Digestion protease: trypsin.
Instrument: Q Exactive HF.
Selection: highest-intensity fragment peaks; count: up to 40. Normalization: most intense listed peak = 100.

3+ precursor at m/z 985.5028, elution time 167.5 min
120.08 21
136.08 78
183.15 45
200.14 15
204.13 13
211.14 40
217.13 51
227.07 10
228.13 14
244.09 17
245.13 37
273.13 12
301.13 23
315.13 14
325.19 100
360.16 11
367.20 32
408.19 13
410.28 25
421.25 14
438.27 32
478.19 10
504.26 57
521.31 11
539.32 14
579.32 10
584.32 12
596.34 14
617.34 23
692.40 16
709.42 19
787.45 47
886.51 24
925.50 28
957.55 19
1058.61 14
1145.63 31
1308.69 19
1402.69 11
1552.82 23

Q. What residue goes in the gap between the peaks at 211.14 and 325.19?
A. For a gap of 114.05, the match is asparagine (N), with residue mass 114.04.

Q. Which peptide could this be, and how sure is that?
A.
1) PLNITGLTDYAQDPFYSTAVGLLHYGK | 99%

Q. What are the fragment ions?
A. 325.19: b3 | 136.08: immonium Y | 504.26: y4 | 217.13: PF-28 internal | 787.45: y7 | 183.15: a2 | 211.14: b2 | 245.13: PF internal | 438.27: b4 | 367.20: y3 | 1145.63: y11 | 925.50: b9 | 410.28: a4 | 886.51: y8 | 617.34: y5 | 301.13: HY internal | 1552.82: y14 | 120.08: immonium F | 1308.69: y12 | 709.42: b7 | 957.55: y9 | 244.09: QD internal | 692.40: b7-17 | 200.14: LN-28 internal | 539.32: b5 | 596.34: b6 | 315.13: AQD internal | 421.25: GLLH internal | 228.13: LN internal | 1058.61: y10 | 204.13: y2 | 408.19: PFY internal | 273.13: HY-28 internal | 1402.69: b13 | 521.31: b5-18 | 360.16: DPF internal | 478.19: DYAQ internal

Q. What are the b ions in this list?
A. b2, b3, b4, b5, b6, b7, b9 and b13.